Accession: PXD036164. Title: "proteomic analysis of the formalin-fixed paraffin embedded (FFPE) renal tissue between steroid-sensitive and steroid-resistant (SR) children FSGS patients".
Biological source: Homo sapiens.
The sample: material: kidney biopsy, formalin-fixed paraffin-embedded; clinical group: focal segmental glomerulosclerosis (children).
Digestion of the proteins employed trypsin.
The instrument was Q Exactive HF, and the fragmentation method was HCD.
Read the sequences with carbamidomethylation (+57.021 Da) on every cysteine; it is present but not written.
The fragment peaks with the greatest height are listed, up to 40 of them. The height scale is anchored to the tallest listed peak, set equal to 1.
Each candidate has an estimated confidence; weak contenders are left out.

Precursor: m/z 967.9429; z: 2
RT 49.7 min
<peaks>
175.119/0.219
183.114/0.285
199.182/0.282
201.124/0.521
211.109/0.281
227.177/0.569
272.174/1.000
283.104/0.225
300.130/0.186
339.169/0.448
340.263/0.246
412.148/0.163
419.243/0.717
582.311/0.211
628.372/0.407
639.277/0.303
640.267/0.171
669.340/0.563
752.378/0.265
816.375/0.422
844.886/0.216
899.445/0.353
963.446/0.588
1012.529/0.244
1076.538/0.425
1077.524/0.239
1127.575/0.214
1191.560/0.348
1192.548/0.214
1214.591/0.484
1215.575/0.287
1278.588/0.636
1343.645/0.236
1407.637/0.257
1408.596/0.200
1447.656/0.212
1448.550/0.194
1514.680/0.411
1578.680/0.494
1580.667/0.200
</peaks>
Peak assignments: 175.119 (y1 +R), 272.174 (y2 +P), 419.243 (y3 +F), 582.311 (y4 +Y), 669.340 (y5 +S), 816.375 (y6 +M[Oxidation]), 963.446 (y7 +F), 1076.538 (y8 +L), 1191.560 (y9 +D), 1278.588 (y10 +S), 1407.637 (y11 +E), 752.378 (y6-CH4SO), 899.445 (y7-CH4SO), 1012.529 (y8-CH4SO), 1214.591 (y10-CH4SO), 844.886 (y14-H2O 2+), 211.109 (b2-H2O), 339.169 (b3-H2O), 639.277 (b6-H2O), 640.267 (b6-NH3), 201.124 (a2), 300.130 (QGN internal)
Candidate: EVQGNESDLFM[Oxidation]SYFPR
Reliability: secure, 99%
Mods: oxidation on M11
Molecular formula: C85H123N21O29S
Monoisotopic mass: 1933.8516 Da
Precursor mass error: +10.1 ppm
Share of listed intensity explained: 64%
Backbone bonds with an ion: 11 of 15
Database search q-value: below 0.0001
Protein match: Macrophage-capping protein (CAPG, P40121)
Position in protein: 97-112
Precursor neutral mass: 1933.871 Da
Stretches of unproven order: E1-N5